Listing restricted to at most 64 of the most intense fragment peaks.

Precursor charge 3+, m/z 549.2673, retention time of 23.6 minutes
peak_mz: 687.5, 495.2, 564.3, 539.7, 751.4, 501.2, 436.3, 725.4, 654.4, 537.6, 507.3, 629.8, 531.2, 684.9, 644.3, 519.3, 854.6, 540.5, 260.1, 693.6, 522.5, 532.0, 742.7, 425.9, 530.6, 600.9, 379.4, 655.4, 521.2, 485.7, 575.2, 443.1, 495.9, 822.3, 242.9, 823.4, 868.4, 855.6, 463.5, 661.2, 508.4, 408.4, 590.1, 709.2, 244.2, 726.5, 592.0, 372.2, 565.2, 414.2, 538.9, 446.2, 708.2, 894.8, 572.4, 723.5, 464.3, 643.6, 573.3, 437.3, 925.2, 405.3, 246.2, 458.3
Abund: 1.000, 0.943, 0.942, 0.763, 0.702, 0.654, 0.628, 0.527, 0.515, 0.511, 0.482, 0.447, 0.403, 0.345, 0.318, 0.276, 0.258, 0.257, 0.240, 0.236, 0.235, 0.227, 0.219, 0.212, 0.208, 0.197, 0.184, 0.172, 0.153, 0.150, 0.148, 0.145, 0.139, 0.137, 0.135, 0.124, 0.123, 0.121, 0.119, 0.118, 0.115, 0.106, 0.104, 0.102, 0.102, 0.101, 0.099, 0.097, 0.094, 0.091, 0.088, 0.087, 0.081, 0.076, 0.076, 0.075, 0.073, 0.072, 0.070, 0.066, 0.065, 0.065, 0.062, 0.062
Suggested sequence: GSQDMPDRDVVADLK
Conf.: 0.99
Lower-ranked matches: none
Modifications: none
Elemental formula: C67H112N20O26S
Calculated monoisotopic mass: 1644.7777 Da
Matched intensity: 32%
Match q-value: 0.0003
From protein: Propanediol dehydratase large subunit (pduC, A0A1F2PG46)
Position in protein: 444-458
Measured neutral mass: 1644.780 Da
Order taken from the database: P6-D7, R8-D9, A12-D13, L14-K15
Fragment matches: 260.1 [y2], 446.2 [y4], 458.3 [y8 2+], 519.3 [b5], 530.6 [y14 3+], 564.3 [y10 2+], 600.9 [b11 2+], 629.8 [y11 2+], 644.3 [y6], 684.9 [b13-H2O 2+], 687.5 [y12 2+], 693.6 [b13 2+], 751.4 [y13 2+]

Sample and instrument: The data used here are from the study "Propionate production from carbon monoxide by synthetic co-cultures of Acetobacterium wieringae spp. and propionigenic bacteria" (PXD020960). Species listed for the study: Acetobacterium wieringae and Anaerotignum neopropionicum DSM 3847. Protein cleavage by trypsin. Recorded with CID fragmentation (instrument: LTQ Orbitrap). Fragment tolerance: 0.5 m/z.